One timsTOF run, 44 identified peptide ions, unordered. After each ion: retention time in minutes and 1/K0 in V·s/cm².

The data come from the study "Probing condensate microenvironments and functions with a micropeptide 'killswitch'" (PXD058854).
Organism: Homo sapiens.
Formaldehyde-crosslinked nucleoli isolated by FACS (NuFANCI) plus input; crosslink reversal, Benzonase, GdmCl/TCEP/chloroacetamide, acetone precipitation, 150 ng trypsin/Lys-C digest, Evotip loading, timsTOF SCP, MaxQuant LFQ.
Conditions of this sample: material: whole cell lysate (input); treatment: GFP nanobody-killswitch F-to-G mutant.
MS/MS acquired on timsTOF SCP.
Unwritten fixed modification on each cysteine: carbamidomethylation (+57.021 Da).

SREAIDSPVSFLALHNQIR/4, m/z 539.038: 42.3 min, 1/K0 0.796
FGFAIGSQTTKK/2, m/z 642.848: 28.5 min, 1/K0 0.988
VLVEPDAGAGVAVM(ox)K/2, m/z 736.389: 35.6 min, 1/K0 0.998
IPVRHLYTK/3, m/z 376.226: 14.6 min, 1/K0 0.712
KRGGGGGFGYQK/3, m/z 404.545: 11.2 min, 1/K0 0.737
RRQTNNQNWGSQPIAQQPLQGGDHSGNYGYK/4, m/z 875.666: 24.5 min, 1/K0 0.995
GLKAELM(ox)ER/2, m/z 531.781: 21.4 min, 1/K0 0.891
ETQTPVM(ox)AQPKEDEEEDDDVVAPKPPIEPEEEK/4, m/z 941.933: 32.7 min, 1/K0 1.060
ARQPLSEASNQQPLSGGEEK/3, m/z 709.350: 19.0 min, 1/K0 0.869
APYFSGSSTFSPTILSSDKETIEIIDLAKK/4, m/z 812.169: 52.8 min, 1/K0 1.036
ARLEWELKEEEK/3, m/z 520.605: 24.7 min, 1/K0 0.810
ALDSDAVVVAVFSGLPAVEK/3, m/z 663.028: 60.6 min, 1/K0 0.964
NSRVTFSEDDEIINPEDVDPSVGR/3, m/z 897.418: 40.1 min, 1/K0 0.968
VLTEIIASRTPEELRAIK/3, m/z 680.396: 38.9 min, 1/K0 0.956
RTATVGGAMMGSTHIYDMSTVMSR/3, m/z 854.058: 38.4 min, 1/K0 1.017
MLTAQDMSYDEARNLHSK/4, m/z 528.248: 26.5 min, 1/K0 0.759
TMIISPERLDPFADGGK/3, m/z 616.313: 45.6 min, 1/K0 0.837
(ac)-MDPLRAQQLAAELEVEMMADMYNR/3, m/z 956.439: 63.6 min, 1/K0 1.188
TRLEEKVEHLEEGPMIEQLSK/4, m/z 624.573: 35.5 min, 1/K0 0.881
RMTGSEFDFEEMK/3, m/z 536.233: 33.0 min, 1/K0 0.822
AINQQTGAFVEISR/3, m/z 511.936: 31.9 min, 1/K0 0.799
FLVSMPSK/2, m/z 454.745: 33.0 min, 1/K0 0.770
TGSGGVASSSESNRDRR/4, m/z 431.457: 10.5 min, 1/K0 0.755
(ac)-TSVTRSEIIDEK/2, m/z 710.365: 25.6 min, 1/K0 1.010
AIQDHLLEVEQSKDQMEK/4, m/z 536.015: 29.0 min, 1/K0 0.835
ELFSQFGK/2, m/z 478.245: 33.1 min, 1/K0 0.802
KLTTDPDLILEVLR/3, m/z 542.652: 53.0 min, 1/K0 0.826
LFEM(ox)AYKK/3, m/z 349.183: 24.7 min, 1/K0 0.670
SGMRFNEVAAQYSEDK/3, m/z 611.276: 27.6 min, 1/K0 0.873
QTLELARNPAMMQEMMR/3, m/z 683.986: 40.0 min, 1/K0 0.869
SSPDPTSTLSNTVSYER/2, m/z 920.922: 29.9 min, 1/K0 1.101
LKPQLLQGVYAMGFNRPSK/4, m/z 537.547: 41.3 min, 1/K0 0.864
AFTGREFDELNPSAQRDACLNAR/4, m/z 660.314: 32.4 min, 1/K0 0.934
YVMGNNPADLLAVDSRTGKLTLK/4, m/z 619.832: 43.4 min, 1/K0 0.871
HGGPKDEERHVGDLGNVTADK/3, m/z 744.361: 15.9 min, 1/K0 0.922
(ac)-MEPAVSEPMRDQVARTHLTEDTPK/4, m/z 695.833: 33.8 min, 1/K0 0.916
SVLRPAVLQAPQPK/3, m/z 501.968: 29.0 min, 1/K0 0.859
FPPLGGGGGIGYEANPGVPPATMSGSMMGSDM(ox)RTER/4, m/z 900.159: 46.0 min, 1/K0 1.151
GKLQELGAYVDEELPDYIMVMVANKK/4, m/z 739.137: 59.7 min, 1/K0 0.962
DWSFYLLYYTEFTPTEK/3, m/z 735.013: 62.5 min, 1/K0 0.964
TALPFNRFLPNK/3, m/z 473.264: 40.9 min, 1/K0 0.774
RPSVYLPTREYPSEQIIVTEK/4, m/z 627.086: 35.7 min, 1/K0 0.891
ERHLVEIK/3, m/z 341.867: 14.8 min, 1/K0 0.694
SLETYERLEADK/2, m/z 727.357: 24.4 min, 1/K0 1.012